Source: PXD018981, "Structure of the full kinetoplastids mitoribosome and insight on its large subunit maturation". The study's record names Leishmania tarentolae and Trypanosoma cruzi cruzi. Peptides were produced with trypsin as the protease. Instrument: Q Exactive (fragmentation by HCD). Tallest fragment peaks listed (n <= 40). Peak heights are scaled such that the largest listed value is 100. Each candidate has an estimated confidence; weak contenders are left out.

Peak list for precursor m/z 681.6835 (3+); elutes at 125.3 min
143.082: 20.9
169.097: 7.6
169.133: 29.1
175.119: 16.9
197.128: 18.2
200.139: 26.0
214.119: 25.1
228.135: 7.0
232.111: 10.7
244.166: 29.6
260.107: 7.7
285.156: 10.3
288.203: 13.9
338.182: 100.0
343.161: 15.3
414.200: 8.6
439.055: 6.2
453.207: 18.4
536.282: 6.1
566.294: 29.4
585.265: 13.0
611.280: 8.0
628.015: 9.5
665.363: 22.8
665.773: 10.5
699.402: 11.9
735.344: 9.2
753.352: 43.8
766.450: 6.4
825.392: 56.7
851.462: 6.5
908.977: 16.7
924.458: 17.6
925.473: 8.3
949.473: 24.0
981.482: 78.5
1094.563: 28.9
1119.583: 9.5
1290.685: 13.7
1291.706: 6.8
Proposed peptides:
* AAAAEGGGPAPVIGVC[Carbamidomethyl]VLDYR (confident, 99%)
Elemental formula: C89H143N25O28S; Explained intensity: 79%; Bonds covered: 15 of 20; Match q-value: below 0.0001; From protein: DNA photolyase, putative (LtaPh_0903600, A0A640K9A1); Residues: 401-421; Organism: Leishmania tarentolae; Order not fixed by the main ion series: P9-A10, P11-V12
Ions assigned:
y1	175.119
y2	338.182
y3	453.207
y4	566.294
y5	665.363
y6	825.392
y7	924.458
y8	981.482
y9	1094.563
y11	1290.685
b2	143.082
b3	214.119
b4	285.156
b5	414.200
b8	585.265
b10	753.352
b12	949.473
b14	1119.583
b10-H2O	735.344
internal PA	169.097
internal PV-CO	169.133
internal PV	197.128
internal VC[Carbamidomethyl]-CO	232.111
internal VC[Carbamidomethyl]	260.107
internal AAAE	343.161